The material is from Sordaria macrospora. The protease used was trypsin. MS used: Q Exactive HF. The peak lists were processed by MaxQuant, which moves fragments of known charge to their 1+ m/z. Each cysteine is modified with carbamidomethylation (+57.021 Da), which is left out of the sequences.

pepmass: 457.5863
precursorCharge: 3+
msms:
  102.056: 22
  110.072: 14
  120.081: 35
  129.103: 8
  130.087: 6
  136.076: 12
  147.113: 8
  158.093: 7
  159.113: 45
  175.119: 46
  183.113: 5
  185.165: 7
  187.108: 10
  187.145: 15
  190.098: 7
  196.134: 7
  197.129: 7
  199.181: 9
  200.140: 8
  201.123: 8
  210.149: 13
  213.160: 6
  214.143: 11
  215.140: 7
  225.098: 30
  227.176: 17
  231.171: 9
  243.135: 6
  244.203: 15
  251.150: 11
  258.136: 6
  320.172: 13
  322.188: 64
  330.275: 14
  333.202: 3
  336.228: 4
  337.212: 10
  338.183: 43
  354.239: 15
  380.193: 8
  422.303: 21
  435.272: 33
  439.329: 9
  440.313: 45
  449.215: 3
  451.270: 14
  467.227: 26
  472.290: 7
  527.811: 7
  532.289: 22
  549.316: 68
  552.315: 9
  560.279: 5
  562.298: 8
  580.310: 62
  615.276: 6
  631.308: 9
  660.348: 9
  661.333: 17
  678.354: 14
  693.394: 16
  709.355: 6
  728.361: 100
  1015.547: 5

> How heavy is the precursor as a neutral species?
Mass (neutral) 1369.737 Da, computed as (m/z − 1.00728) × 3.

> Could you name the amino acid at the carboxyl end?
Arginine (R).

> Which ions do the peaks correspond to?
175.12 -> y1, 322.19 -> y2, 435.27 -> y3, 549.32 -> y4, 678.35 -> y5, 201.12 -> b2, 338.18 -> b3, 451.27 -> b4, 580.31 -> b5, 693.39 -> b6, 158.09 -> y1-NH3, 532.29 -> y4-NH3, 660.35 -> y5-H2O, 661.33 -> y5-NH3, 183.11 -> b2-H2O, 320.17 -> b3-H2O, 562.30 -> b5-H2O, 552.32 -> a5, 215.14 -> int LE-CO, 225.10 -> int SH, 243.14 -> int LE, 251.15 -> int HL, 380.19 -> int HLE, 467.23 -> int SHLE, 102.06 -> imm E, 110.07 -> imm H, 120.08 -> imm F

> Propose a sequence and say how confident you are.
* ISHLELENLFR	0.99

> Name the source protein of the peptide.
Phosphoketolase (SMACR_06396, A0A8S8ZI62), residues 238 to 248.

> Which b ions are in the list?
b2, b3, b4, b5 and b6.